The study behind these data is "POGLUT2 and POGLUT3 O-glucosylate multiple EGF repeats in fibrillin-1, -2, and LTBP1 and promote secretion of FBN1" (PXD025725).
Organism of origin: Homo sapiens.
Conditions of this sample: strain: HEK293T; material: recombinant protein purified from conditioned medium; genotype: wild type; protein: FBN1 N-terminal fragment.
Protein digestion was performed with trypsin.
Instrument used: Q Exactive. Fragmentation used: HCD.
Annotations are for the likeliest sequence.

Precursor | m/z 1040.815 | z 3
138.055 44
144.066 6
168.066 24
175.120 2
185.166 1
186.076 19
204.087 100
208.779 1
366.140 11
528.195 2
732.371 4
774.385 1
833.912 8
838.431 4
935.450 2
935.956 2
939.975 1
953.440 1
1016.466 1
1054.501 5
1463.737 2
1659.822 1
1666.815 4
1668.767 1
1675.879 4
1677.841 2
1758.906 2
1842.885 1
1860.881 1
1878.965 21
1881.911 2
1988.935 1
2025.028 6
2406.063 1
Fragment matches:
mz,ion
175.12,y1
838.43,y6
1054.50,y8
1463.74,y12
732.37,y12²⁺
935.45,y7-H2O
185.17,a2
138.06,HexNAc fragment oxonium
144.07,HexNAc fragment oxonium
168.07,HexNAc-2H2O oxonium
186.08,HexNAc-H2O oxonium
204.09,HexNAc oxonium
366.14,HexHexNAc oxonium
528.20,Hex2HexNAc oxonium
1675.88,Y0
1878.97,Y1
2025.03,Y1+Fuc
Sequence: VLPVN[Glycan:HexNAc4Hex3Fuc1]VTDYC[Carbamidomethyl]QLVR
Match confidence: high, 90%
Next best: none
PTMs: an N-glycan of composition HexNAc4Hex3Fuc1 on N5 and carbamidomethylation on C10; Chemical formula: C130H214N24O61S; Theoretical neutral mass: 3119.4102 Da; Explained intensity: 89%; Backbone bonds with an ion: 4 of 13; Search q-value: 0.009; Species: Homo sapiens; Residues whose order the peaks leave open: V1-L2, P3-V6, T7-D8, Y9-V13